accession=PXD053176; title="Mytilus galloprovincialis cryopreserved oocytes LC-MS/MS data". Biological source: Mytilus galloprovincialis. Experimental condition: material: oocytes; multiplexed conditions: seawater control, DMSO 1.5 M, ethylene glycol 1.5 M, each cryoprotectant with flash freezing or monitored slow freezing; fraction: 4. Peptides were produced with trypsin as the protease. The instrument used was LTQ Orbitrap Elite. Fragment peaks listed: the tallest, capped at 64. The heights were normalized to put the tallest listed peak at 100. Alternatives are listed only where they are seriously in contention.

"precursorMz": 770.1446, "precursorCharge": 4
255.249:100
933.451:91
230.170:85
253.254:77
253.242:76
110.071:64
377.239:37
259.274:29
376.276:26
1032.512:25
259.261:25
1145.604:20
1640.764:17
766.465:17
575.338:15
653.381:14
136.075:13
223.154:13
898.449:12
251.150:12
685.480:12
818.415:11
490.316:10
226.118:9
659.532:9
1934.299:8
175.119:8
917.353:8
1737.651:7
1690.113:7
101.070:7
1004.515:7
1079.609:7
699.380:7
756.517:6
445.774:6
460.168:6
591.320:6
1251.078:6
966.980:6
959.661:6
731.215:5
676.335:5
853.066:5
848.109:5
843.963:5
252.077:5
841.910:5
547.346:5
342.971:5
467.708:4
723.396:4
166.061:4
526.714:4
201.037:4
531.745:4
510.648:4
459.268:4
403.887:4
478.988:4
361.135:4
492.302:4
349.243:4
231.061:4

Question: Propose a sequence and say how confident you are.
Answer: [TMT6plex]-FPTQDDVIHLQAEDRDSDLYNK[TMT6plex] 99%

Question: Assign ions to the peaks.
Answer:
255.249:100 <n/a>
933.451:91 <b6+>
230.170:85 <tag ion>
253.254:77 <n/a>
253.242:76 <n/a>
110.071:64 <Imm-H>
377.239:37 <b1+>
259.274:29 <n/a>
376.276:26 <y1+>
1032.512:25 <b7+>
259.261:25 <n/a>
1145.604:20 <b8+>
1640.764:17 <n/a>
766.465:17 <y4+>
575.338:15 <b3+>
653.381:14 <y3+>
136.075:13 <Imm-Y>
223.154:13 <n/a>
898.449:12 <y13++>
251.150:12 <n/a>
685.480:12 <n/a>
818.415:11 <b5+>
490.316:10 <y2+>
226.118:9 <n/a>
659.532:9 <n/a>
1934.299:8 <n/a>
175.119:8 <n/a>
917.353:8 <n/a>
1737.651:7 <n/a>
1690.113:7 <n/a>
101.070:7 <Imm-Q>
1004.515:7 <n/a>
1079.609:7 <n/a>
699.380:7 <n/a>
756.517:6 <n/a>
445.774:6 <n/a>
460.168:6 <int TQDD>
591.320:6 <n/a>
1251.078:6 <n/a>
966.980:6 <y14++>
959.661:6 <n/a>
731.215:5 <n/a>
676.335:5 <n/a>
853.066:5 <n/a>
848.109:5 <n/a>
843.963:5 <n/a>
252.077:5 <n/a>
841.910:5 <y12++>
547.346:5 <a3+>
342.971:5 <n/a>
467.708:4 <n/a>
723.396:4 <n/a>
166.061:4 <n/a>
526.714:4 <n/a>
201.037:4 <n/a>
531.745:4 <n/a>
510.648:4 <n/a>
459.268:4 <n/a>
403.887:4 <n/a>
478.988:4 <n/a>
361.135:4 <n/a>
492.302:4 <n/a>
349.243:4 <a1+>
231.061:4 <n/a>

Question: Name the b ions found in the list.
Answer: b1, b3, b5, b6, b7 and b8.

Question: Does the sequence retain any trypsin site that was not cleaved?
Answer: 1, located after R15.